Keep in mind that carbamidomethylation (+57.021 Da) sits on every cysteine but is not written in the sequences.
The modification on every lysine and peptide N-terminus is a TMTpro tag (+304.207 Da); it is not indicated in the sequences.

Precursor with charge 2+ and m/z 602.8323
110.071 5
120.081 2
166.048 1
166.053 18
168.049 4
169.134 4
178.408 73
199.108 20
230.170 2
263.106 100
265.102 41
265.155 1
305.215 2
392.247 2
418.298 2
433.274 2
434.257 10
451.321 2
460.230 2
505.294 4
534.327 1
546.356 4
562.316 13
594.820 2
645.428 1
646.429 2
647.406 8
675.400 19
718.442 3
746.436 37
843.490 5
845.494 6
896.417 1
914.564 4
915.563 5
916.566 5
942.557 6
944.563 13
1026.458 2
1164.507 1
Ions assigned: 166.053 is y1, 263.106 is y2, 434.257 is b1, 505.294 is b2, 562.316 is b3, 675.400 is b4, 746.436 is b5, 843.490 is b6, 942.557 is b7, 199.108 is y2-CH4SO, 647.406 is a4, 718.442 is a5, 914.564 is a7, 305.215 is intact tag
Suggested sequence: EAGLAPVPM[Oxidation], 99%
Modified residues: oxidation on M9
Chemical formula: C47[13C]7H90N10[15N]2O16S
Precursor mass error: +0.5 ppm
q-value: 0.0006
Protein match: Uroporphyrinogen decarboxylase (UROD, P06132)
Protein's organism: Homo sapiens
Termini: one end was not made by the enzyme

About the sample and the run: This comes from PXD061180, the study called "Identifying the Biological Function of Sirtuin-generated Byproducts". The sample material stems from Homo sapiens. Recorded for this sample: strain: HCT116; material: cell lysate; extract: soluble fraction after 48-58 °C heat gradient; multiplexed treatments: water control, O-acetyl-ADP-ribose, ADP-ribose, nicotinamide, NAD, AMP (1 mM each). The protein sample was treated with trypsin for digestion. Mass spectrometer: Orbitrap Fusion Lumos. Fragmentation method: HCD.